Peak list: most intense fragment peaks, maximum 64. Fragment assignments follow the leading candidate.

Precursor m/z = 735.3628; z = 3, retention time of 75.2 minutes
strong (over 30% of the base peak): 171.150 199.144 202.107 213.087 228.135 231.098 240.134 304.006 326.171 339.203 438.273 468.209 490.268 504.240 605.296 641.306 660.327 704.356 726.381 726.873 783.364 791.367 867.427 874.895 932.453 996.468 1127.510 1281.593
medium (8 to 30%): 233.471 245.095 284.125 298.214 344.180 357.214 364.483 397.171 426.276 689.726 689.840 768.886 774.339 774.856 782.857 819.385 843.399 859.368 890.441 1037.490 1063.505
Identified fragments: 791.367 y7; 641.306 y11^2; 199.144 b2; 660.327 y6; 171.150 a2; 1281.593 y11; 504.240 y4; 874.895 y16^2; 438.273 b5-H2O; 468.209 internal PSPDA; 782.857 y14^2; 1037.490 y9; 397.171 internal PSPD; 774.339 y7-NH3; 298.214 b3; 890.441 y8; 357.214 internal VVSA; 284.125 internal PDA
Proposed peptides: {"VVVSAPSPDAPM(ox)FVMGVNQDK": "99%"}
Formula: C96H154N24O31S2
Calculated mass: 2203.0653 Da
Explained intensity: 39%
Cleavages seen: 10 of 20
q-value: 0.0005
Protein: Glyceraldehyde-3-phosphate dehydrogenase 2 (gapdh-2, Q5MJ86)
Organism: Danio rerio
Residues whose order the peaks leave open: S4-A5, P6-S7, P8-A10, P11-M12, G16-V17, N18-K21
Likely also present: ETIMEYVDPVM(ox)K (2+), giving 231.098 b2; 344.180 b3; 490.268 y4; 605.296 y5; 867.427 y7; 996.468 y8; 1127.510 y9

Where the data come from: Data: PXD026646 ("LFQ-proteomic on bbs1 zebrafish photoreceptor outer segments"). Species of origin: Danio rerio. Sample details: material: photoreceptor outer segments (retina); genotype: wild type sibling; time: adult, 5 months; extract: sucrose gradient enriched outer segments. Peptides were generated by digestion with trypsin. Which instrument and fragmentation? Q Exactive HF and HCD.